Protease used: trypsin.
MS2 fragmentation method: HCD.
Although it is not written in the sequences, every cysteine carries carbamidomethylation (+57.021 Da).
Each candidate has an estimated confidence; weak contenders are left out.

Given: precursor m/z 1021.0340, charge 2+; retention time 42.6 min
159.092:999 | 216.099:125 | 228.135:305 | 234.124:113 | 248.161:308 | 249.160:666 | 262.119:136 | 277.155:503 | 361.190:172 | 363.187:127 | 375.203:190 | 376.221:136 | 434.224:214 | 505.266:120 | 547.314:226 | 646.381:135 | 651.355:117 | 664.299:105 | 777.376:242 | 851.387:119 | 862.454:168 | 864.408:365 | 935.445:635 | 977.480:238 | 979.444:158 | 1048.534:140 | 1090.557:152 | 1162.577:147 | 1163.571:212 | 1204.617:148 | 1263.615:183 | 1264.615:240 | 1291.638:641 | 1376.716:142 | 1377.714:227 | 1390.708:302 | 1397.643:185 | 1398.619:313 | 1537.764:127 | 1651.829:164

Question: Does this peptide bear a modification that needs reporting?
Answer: No, none.

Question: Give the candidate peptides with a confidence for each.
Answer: YIINFVSNLDTDVLADTK
Match probability: 99%

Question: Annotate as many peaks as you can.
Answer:
228.135  internal IN
234.124  internal NF-28
248.161  y2
249.160  a2
262.119  internal NF
277.155  b2
361.190  internal NFV
363.187  y3
375.203  internal INF
434.224  y4
547.314  y5
646.381  y6
651.355  b5
862.454  y8
977.480  y9
1090.557  y10
1162.577  b10-17
1204.617  y11
1263.615  b11-17
1264.615  b11-17 isotope
1291.638  y12
1390.708  y13
1537.764  y14
1651.829  y15
Further peaks fit a co-eluting peptide: YDDKTDLQFEAAWVITNIASGSQEQTK (3+, m/z 1020.16): y3 376.221, y4 505.266, y7 777.376, y8 864.408, y9 935.445, b8 979.444, y10 1048.534